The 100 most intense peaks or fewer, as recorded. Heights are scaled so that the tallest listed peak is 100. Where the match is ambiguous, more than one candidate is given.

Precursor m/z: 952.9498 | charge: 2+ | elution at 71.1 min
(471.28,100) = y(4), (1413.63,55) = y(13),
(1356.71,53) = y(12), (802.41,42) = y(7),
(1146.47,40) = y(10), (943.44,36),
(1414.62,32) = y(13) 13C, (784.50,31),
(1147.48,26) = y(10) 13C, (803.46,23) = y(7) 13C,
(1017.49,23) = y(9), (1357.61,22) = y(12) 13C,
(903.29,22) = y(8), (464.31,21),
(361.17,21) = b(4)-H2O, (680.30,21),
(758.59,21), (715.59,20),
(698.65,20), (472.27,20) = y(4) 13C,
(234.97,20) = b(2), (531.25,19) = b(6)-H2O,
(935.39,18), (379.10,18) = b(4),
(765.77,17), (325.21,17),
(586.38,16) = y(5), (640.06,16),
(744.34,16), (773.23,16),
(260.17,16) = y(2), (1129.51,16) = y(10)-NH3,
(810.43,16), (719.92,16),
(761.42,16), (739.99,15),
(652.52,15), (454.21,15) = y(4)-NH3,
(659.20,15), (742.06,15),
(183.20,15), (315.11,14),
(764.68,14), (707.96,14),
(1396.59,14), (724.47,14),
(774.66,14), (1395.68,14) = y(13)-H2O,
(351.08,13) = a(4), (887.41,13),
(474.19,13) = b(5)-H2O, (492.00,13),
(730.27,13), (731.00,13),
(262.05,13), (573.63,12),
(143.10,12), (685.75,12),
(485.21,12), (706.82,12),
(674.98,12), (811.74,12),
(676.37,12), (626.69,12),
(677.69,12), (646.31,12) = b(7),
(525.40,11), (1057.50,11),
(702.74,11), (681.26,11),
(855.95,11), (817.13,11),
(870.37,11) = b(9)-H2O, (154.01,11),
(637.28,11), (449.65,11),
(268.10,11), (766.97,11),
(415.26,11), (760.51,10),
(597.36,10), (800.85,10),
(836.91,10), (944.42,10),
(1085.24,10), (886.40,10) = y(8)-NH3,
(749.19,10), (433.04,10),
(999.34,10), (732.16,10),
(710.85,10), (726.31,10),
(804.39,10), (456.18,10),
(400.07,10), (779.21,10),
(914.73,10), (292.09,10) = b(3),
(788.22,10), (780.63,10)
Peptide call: SM[Oxidation]GSLGPIENTSEDPNLK (prob. 99%)
Modified residues: oxidation on M2; Error: +0.9 ppm; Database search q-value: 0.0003; Stretches of unproven order: S1-M2, S12-E13, P15-N16, L17-K18

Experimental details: Sample from Solanum lycopersicum. Experimental condition: strain: Micro-Tom; material: fruit plastoglobules. The enzyme used for digestion was trypsin. For these measurements the instrument was Orbitrap Exploris 480. Fragments were measured at unit resolution, so match them within 0.5 m/z.